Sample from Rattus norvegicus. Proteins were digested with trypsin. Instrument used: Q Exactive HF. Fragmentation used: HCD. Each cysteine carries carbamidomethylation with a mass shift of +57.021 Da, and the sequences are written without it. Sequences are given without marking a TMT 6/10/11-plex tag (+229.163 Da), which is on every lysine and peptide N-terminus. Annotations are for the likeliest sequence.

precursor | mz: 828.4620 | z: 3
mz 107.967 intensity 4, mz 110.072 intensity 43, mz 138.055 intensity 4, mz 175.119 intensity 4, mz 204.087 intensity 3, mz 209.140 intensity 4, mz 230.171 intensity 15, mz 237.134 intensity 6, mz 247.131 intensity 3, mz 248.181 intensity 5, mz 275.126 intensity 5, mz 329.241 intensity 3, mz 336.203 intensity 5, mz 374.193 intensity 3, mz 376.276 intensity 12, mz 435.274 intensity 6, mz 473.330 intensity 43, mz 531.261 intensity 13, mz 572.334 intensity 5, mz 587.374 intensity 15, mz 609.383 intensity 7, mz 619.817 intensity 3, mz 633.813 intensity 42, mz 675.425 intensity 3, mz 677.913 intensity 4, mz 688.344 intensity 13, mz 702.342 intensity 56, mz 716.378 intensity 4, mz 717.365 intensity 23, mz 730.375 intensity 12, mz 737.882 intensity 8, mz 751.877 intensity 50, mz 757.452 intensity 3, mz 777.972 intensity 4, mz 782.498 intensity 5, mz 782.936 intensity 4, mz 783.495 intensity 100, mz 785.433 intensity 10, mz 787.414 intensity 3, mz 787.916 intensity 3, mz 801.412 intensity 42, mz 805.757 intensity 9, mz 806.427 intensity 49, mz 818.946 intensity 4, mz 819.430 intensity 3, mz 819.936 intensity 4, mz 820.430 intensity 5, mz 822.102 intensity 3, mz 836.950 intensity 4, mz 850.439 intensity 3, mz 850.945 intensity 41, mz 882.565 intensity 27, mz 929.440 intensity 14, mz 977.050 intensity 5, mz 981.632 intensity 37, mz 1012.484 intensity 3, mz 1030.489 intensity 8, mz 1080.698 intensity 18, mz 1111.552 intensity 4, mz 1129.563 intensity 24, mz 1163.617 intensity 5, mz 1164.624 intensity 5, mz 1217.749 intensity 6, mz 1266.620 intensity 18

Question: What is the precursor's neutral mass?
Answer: 2482.364 Da; that is (m/z − 1.00728) times 3.

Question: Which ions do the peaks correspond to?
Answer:
* 376.276 = y1 +K
* 473.330 = y2 +P
* 587.374 = y3 +N
* 783.495 = y5 +PV
* 882.565 = y6 +V
* 981.632 = y7 +V
* 1080.698 = y8 +V
* 1217.749 = y9 +H
* 609.383 = y9^2+
* 677.913 = y10^2+ +H
* 777.972 = y12^2+ +TV
* 531.261 = b3 +GED
* 717.365 = b5 +SV
* 929.440 = b7 +PD
* 1030.489 = b8 +T
* 1129.563 = b9 +V
* 1266.620 = b10 +H
* 633.813 = b10^2+
* 702.342 = b11^2+ +H
* 751.877 = b12^2+ +V
* 801.412 = b13^2+ +V
* 850.945 = b14^2+ +V
* 1012.484 = b8-H2O
* 1111.552 = b9-H2O
* 209.140 = internal-VH-CO
* 237.134 = internal-VH
* 247.131 = internal-HH-CO
* 275.126 = internal-HH
* 336.203 = internal-HVV
* 374.193 = internal-VHH
* 435.274 = internal-HVVV
* 110.072 = immonium H
* 230.171 = cleaved tag

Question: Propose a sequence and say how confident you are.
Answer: GEDSVPDTVHHVVVPVNPK
Match probability: 99%

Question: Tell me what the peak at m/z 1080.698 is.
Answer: Peak at m/z 1080.698, assigned y8: the last 8 residues (VVVPVNPK), charge 1+.

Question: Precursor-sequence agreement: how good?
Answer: Referenced to the computed m/z of 828.4601, the error is +2.3 ppm.

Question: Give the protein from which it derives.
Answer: ATP-dependent RNA helicase DDX1 (Ddx1, Q641Y8), residues 433 to 451.